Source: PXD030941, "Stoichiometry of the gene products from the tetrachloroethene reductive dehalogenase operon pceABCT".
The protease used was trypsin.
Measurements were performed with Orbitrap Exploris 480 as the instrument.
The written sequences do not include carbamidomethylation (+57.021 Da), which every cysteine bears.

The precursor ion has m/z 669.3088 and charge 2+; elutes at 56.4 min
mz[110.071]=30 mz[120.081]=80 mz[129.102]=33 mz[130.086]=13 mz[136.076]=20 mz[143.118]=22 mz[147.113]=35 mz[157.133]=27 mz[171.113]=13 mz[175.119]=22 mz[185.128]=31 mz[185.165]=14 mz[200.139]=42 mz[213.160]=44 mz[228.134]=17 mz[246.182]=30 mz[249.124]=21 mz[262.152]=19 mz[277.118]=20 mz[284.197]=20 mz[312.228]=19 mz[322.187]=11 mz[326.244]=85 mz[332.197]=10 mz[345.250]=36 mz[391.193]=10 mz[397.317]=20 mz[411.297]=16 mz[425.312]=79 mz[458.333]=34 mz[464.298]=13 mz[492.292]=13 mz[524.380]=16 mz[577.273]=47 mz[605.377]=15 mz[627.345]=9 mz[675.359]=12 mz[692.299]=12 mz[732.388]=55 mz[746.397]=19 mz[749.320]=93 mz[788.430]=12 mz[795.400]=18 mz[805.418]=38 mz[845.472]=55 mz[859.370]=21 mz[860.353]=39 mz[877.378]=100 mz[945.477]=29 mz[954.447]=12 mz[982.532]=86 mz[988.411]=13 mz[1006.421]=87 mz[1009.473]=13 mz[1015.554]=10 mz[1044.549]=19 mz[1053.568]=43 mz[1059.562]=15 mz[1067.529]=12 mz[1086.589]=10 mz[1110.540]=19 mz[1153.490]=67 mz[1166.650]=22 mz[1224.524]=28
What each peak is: 175.12 (y1 +R), 262.15 (y2 +S), 391.19 (y3 +E), 577.27 (y4 +W), 692.30 (y5 +D), 749.32 (y6 +G), 877.38 (y7 +Q), 1006.42 (y8 +E), 1153.49 (y9 +F), 1224.52 (y10 +A), 185.13 (b2 +LA), 332.20 (b3 +F), 859.37 (y7-H2O), 860.35 (y7-NH3), 988.41 (y8-H2O), 157.13 (a2), 120.08 (imm(F))
Putative IDs:
  LAFEQGDWESR - confident, 99%
Molecular formula: C59H84N16O20
Calculated mass: 1336.6048 Da
Cleavages seen: 10 of 10
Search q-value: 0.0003
Precursor neutral mass: 1336.603 Da
Stretches of unproven order: none